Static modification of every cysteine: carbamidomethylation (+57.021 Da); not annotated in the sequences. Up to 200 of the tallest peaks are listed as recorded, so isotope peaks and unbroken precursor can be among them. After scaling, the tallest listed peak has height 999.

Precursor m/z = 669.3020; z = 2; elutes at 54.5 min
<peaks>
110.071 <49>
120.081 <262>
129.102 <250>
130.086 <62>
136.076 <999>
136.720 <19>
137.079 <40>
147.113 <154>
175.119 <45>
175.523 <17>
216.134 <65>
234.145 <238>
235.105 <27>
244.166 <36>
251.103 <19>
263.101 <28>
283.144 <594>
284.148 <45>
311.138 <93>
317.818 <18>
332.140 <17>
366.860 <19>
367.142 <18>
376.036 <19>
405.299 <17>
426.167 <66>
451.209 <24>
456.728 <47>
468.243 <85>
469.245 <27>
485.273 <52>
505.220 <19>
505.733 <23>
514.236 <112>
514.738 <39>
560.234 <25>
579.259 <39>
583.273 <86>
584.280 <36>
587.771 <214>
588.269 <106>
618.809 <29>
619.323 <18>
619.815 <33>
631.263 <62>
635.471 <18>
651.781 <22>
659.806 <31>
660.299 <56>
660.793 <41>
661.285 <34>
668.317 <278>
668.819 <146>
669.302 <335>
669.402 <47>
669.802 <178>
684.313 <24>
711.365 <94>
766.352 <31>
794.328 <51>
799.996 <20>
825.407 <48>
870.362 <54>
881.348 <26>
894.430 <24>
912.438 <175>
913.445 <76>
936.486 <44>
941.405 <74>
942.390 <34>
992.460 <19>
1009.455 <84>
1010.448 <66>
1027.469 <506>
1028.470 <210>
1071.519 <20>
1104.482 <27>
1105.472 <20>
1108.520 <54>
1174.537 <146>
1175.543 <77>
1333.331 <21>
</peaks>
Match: YFDSNKDAYSK
Match confidence: 99%
PTMs: none | Calculated monoisotopic mass: 1336.5935 Da | Precursor error: -3.1 ppm | Intensity explained: 78% | Bonds covered: 10 of 10 | From protein: Arf-GAP with Rho-GAP domain, ANK repeat and PH domain-containing protein 1 (ARAP1, Q96P48) | Protein's organism: Homo sapiens | Observed mass: 1336.589 Da | Order taken from the database: none
Assignments: immonium F = 120.081, y(1)-H2O+ = 129.102, y(1)-NH3+ = 130.086, immonium Y = 136.076, immonium Y iso1 = 137.079, y(1)+ = 147.113, y(2)-H2O+ = 216.134, y(2)+ = 234.145, internal-YS = 251.103, internal-FD = 263.101, a(2)+ = 283.144, a(2)+ iso1 = 284.148, b(2)+ = 311.138, b(3)+ = 426.167, y(8)++ = 456.728, y(4)+ = 468.243, y(4)+ iso1 = 469.245, y(9)-NH3++ = 505.733, y(9)++ = 514.236, y(9)++ iso1 = 514.738, y(10)-NH3++ = 579.259, y(5)+ = 583.273, y(5)+ iso1 = 584.280, y(10)++ = 587.771, y(10)++ iso1 = 588.269, parent-H2O++ = 660.299, parent++ = 669.302, parent++ iso1 = 669.802, y(6)+ = 711.365, y(7)+ = 825.407, b(7)+ = 870.362, y(8)-H2O+ = 894.430, y(8)+ = 912.438, y(8)+ iso1 = 913.445, b(8)+ = 941.405, y(9)-H2O+ = 1009.455, y(9)+ = 1027.469, y(9)+ iso1 = 1028.470, y(10)+ = 1174.537, y(10)+ iso1 = 1175.543

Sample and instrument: Species of origin: Homo sapiens. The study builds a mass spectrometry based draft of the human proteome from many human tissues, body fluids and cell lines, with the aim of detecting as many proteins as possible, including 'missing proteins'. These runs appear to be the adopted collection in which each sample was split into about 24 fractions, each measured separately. Cleaved with trypsin. Fragmentation used: HCD.